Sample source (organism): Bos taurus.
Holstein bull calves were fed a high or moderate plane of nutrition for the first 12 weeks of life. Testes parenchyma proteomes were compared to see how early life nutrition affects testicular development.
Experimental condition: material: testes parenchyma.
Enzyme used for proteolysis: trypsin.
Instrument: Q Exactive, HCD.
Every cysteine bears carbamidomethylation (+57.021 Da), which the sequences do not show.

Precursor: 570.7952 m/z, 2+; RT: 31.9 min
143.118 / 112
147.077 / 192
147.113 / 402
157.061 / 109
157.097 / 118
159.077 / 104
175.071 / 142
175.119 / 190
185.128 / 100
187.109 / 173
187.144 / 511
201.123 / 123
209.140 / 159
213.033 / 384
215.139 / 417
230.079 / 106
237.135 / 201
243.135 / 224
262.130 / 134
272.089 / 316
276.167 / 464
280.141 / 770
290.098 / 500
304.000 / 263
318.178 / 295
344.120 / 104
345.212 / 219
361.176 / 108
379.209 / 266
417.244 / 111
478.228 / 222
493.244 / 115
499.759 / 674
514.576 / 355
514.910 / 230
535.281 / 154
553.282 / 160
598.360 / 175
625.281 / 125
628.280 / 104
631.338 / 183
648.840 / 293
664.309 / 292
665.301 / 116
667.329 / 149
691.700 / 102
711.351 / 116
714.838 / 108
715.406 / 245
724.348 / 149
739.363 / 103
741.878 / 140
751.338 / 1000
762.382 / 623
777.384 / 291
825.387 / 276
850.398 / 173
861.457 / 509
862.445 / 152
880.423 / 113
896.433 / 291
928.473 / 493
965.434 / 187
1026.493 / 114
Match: AAHVMDVVGNK
Est. probability: 0.99
Also possible: -
Elemental formula: C48H81N15O15S | Theoretical neutral mass: 1139.5757 Da | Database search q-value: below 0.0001 | Source protein: Acyl-CoA dehydrogenase family member 10 (LOC511425, A0AAA9TJ26) | Organism: Bos taurus | Precursor neutral mass: 1139.576 Da
Labelled peaks:
143.118 / 112 <?>
147.077 / 192 <?>
147.113 / 402 <y1>
157.061 / 109 <?>
157.097 / 118 <?>
159.077 / 104 <?>
175.071 / 142 <?>
175.119 / 190 <?>
185.128 / 100 <?>
187.109 / 173 <?>
187.144 / 511 <?>
201.123 / 123 <?>
209.140 / 159 <?>
213.033 / 384 <?>
215.139 / 417 <?>
230.079 / 106 <?>
237.135 / 201 <?>
243.135 / 224 <?>
262.130 / 134 <b3-H2O>
272.089 / 316 <?>
276.167 / 464 <?>
280.141 / 770 <b3>
290.098 / 500 <?>
304.000 / 263 <?>
318.178 / 295 <y3>
344.120 / 104 <?>
345.212 / 219 <?>
361.176 / 108 <?>
379.209 / 266 <b4>
417.244 / 111 <y4>
478.228 / 222 <?>
493.244 / 115 <?>
499.759 / 674 <y9^2>
514.576 / 355 <?>
514.910 / 230 <?>
535.281 / 154 <y10^2>
553.282 / 160 <?>
598.360 / 175 <?>
625.281 / 125 <b6>
628.280 / 104 <?>
631.338 / 183 <y6>
648.840 / 293 <?>
664.309 / 292 <?>
665.301 / 116 <?>
667.329 / 149 <?>
691.700 / 102 <?>
711.351 / 116 <?>
714.838 / 108 <?>
715.406 / 245 <?>
724.348 / 149 <b7>
739.363 / 103 <?>
741.878 / 140 <?>
751.338 / 1000 <?>
762.382 / 623 <y7>
777.384 / 291 <?>
825.387 / 276 <?>
850.398 / 173 <?>
861.457 / 509 <y8>
862.445 / 152 <?>
880.423 / 113 <b9>
896.433 / 291 <?>
928.473 / 493 <?>
965.434 / 187 <?>
1026.493 / 114 <?>